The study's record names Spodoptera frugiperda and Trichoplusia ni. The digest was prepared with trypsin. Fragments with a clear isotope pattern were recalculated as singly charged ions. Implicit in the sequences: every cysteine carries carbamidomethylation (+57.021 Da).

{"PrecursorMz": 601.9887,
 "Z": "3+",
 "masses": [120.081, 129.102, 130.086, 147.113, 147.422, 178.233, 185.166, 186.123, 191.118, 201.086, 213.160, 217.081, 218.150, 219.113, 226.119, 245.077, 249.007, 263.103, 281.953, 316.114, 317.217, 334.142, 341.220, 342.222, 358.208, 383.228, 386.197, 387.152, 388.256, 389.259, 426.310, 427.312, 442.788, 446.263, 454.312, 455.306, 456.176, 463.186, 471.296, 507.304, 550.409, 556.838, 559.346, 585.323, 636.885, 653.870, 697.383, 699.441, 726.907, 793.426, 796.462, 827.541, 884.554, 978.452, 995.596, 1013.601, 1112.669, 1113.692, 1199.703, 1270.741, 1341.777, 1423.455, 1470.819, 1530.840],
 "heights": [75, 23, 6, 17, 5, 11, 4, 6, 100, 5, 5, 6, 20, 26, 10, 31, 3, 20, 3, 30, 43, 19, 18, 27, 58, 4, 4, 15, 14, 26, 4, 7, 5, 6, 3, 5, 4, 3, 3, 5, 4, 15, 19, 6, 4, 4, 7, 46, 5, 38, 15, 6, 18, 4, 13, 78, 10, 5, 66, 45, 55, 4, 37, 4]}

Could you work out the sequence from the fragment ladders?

For precursor m/z 601.9887 and charge 3+: neutral mass 1802.944 Da.

y series, read from the C-terminus, starting from water plus a proton (19.018):
y1 147.113: +128.095 = K
y2 218.150: +71.037 = A
y3 317.217: +99.067 = V
y? 699.441: +382.224 = residues left unassigned
y? 827.541: +128.100 = K
y? 884.554: +57.013 = G
y? 1013.601: +129.047 = perhaps E
y? 1112.669: +99.068 = V
y? 1199.703: +87.034 = S
y? 1270.741: +71.038 = A
y? 1341.777: +71.036 = A
y? 1470.819: +129.042 = E
Intact peptide (MH+) less the final y ion: 333.13 = a gap that may be F + W, or M(+15.99) + W (this step gives no order)

Here is the b series, read from the N-terminus and starting from a proton (1.007):
b2 219.113: +218.106 = a gap that may be A + F (this step gives no order)
b3 334.142: +115.029 = D
b4 463.186: +129.044 = E

Partial sequence: <218.106>DEAASV<129.047>GK<382.224>VAK.

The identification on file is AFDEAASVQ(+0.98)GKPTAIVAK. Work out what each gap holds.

218.106: AF, 218.106 by calculation
129.047: Q(+0.98), 129.043 by calculation
382.224: PTAI, 382.222 by calculation
Calculated mass 1802.941 Da; observed 1802.944 Da.

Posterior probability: 98%
Annotated peaks: [(191.12, "a2"), (1013.60, "y10"), (120.08, "imm(F)"), (1199.70, "y12"), (1341.78, "y14"), (699.44, "y7"), (1270.74, "y13"), (317.22, "y3"), (793.43, "y16^2+"), (1470.82, "y15"), (245.08, "internal-DE"), (316.11, "internal-DEA"), (219.11, "b2"), (129.10, "y1-18"), (263.10, "internal-FD"), (218.15, "y2"), (334.14, "b3"), (884.55, "y9"), (341.22, "y7-18^2+"), (147.11, "y1"), (556.84, "y11^2+"), (387.15, "internal-DEAA"), (995.60, "y10-18"), (1112.67, "y11"), (186.12, "internal-GK"), (827.54, "y8"), (130.09, "y1-17"), (217.08, "internal-DE-28"), (213.16, "internal-IV"), (201.09, "internal-EA"), (442.79, "y9^2+"), (726.91, "y15-18^2+"), (507.30, "y10^2+"), (383.23, "internal-PTAI"), (185.17, "internal-IV-28"), (463.19, "b4")]